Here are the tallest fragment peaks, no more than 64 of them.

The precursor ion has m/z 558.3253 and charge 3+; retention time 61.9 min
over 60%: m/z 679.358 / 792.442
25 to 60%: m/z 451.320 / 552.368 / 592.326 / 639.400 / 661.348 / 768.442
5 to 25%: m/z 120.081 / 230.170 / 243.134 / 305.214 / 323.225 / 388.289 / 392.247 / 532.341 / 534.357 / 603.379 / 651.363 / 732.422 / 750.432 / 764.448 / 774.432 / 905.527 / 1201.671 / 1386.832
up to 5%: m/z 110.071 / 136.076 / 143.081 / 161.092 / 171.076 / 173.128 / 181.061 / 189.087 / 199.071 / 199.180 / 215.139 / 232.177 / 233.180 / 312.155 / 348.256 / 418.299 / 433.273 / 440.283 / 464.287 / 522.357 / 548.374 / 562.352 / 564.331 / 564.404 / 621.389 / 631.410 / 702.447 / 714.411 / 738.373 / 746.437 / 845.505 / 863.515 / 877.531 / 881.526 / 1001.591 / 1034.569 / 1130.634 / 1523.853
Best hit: [+304.2071]-SAESLLESTK[+304.2071]
Certainty: 0.99
Modifications: a TMTpro tag on the N-terminus and a TMTpro tag on K10 | Calculated monoisotopic mass: 1671.9540 Da | Explained intensity: 80% | Cleavages seen: 8 of 9 | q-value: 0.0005 | Protein match: Sorbin and SH3 domain containing 1 (Sorbs1, A0ABK0LDC1) | Protein positions: 784-793 | Species: Rattus norvegicus | Measured neutral mass: 1671.954 Da | Order taken from the database: A2-E3
Fragment annotation: 679.358 (b4); 792.442 (b5); 661.348 (b4-H2O); 451.320 (y1); 639.400 (y3); 592.326 (b3); 552.368 (y2); 768.442 (y4); 774.432 (b5-H2O); 764.448 (a5); 905.527 (b6); 750.432 (y4-H2O); 305.214 (whole tag); 651.363 (a4); 392.247 (b1); 243.134 (internal-LE); 534.357 (y2-H2O); 621.389 (y3-H2O); 215.139 (internal-LE-CO); 881.526 (y5); 171.076 (internal-ST-H2O); 564.331 (a3); 1034.569 (b7); 189.087 (internal-ST); 877.531 (a6); 161.092 (internal-ST-CO); 863.515 (y5-H2O)

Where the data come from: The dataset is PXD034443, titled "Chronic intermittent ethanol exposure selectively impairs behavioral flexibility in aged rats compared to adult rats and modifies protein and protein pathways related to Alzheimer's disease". Sample: Rattus norvegicus. Sample conditions: material: hippocampus; time: aged (70 weeks old at start); tmt mix: ethanol gavage and water gavage rats; fraction: 1. Cleaved with trypsin. The peptides were measured on Q Exactive HF.